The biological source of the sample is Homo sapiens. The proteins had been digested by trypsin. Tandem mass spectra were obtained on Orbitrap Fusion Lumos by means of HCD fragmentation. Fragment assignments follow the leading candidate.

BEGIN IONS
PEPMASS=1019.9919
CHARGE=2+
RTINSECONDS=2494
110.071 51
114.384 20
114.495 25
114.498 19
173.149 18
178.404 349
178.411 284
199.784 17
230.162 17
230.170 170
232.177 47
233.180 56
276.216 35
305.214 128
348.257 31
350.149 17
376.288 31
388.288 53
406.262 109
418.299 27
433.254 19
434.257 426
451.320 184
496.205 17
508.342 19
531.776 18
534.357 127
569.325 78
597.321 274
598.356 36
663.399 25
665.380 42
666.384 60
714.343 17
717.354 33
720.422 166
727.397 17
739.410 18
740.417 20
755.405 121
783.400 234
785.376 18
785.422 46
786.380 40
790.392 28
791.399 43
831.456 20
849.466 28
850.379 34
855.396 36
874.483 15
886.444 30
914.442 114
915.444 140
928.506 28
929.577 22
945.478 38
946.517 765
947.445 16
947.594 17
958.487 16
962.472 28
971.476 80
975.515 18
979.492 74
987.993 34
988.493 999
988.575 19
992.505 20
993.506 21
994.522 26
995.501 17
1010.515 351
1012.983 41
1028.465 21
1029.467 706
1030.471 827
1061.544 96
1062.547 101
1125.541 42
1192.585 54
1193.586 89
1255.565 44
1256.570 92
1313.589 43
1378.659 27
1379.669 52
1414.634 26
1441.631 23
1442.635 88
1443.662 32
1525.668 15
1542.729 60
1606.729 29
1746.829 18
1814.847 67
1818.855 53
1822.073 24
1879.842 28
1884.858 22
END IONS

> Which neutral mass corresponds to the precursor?
First m/z − 1.00728, then × 2: 2037.969 Da.

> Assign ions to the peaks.
| m/z | ion |
|---|---|
| 451.320 | y1 +K(+304.21) |
| 598.356 | y2 +M(+15.99) |
| 727.397 | y3 +E |
| 1010.515 | y6 +PEG |
| 1125.541 | y7 +D |
| 434.257 | b1 +(+304.21)-E |
| 597.321 | b2 +Y |
| 783.400 | b3 +W |
| 914.442 | b4 +M |
| 1029.467 | b5 +D |
| 1255.565 | b7 +PE |
| 1441.631 | b9 +GE |
| 534.357 | y2-CH4SO |
| 663.399 | y3-CH4SO |
| 720.422 | y4-CH4SO |
| 849.466 | y5-CH4SO |
| 946.517 | y6-CH4SO |
| 992.505 | y6-H2O |
| 1061.544 | y7-CH4SO |
| 1192.585 | y8-CH4SO |
| 1378.659 | y9-CH4SO |
| 406.262 | a1 |
| 569.325 | a2 |
| 755.405 | a3 |
| 886.444 | a4 |
| 987.993 | p-CH4SO(2+) |
| 305.214 | tag ion |
| 993.506 | y6-H2O+i |
| 1030.471 | b5+i |
| 1062.547 | y7-CH4SO+i |

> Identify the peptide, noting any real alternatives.
(+304.21)-EYWMDPEGEM(+15.99)K(+304.21) (prob. 0.99)

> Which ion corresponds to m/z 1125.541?
That peak, m/z 1125.541, is y7: the last 7 residues (DPEGEMK), charge 1+.

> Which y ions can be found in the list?
y1, y2, y3, y6 and y7.

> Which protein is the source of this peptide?
Activated RNA polymerase II transcriptional coactivator p15 (SUB1, P53999), residues 87 to 97.